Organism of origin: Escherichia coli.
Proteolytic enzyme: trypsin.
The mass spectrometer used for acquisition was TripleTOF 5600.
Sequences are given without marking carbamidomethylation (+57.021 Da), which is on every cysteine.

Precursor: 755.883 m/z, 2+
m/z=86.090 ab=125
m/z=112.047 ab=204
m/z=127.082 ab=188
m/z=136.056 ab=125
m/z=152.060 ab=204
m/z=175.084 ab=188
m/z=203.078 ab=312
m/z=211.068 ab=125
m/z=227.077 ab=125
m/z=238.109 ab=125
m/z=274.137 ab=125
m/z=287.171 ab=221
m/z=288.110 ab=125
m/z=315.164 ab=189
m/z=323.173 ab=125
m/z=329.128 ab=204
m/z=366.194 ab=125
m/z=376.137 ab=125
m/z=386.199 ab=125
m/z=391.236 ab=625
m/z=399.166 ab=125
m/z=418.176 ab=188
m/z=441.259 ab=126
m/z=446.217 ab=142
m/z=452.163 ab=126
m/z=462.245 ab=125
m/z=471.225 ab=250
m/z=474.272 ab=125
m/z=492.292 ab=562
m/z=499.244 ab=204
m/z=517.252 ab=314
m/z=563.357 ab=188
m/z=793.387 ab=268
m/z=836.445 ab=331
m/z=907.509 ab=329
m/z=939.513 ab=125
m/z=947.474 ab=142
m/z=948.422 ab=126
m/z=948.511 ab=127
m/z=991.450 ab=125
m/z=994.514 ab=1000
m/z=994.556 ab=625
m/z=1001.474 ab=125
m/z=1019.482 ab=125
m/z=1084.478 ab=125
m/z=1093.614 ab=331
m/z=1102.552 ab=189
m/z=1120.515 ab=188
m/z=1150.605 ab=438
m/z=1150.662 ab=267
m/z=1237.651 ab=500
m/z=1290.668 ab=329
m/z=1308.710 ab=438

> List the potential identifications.
AMASGVSACLATPFK
Probability: 99%

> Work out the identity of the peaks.
994.514 is y9; 391.236 is y3; 492.292 is y4; 1237.651 is y12; 1150.605 is y11; 836.445 is y7; 1290.668 is y13-H2O; 517.252 is b6; 499.244 is b6-H2O; 418.176 is b5; 1120.515 is b12; 948.422 is b10; 474.272 is y4-H2O; 1001.474 is b11-H2O; 1019.482 is b11

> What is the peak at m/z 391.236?
m/z 391.236 is identified as y3, representing the last 3 residues (PFK), charge 1+.

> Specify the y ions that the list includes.
y3, y4, y7, y9, y11 and y12.

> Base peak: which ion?
The ion y9 accounts for m/z 994.514: the last 9 residues (SACLATPFK), charge 1+.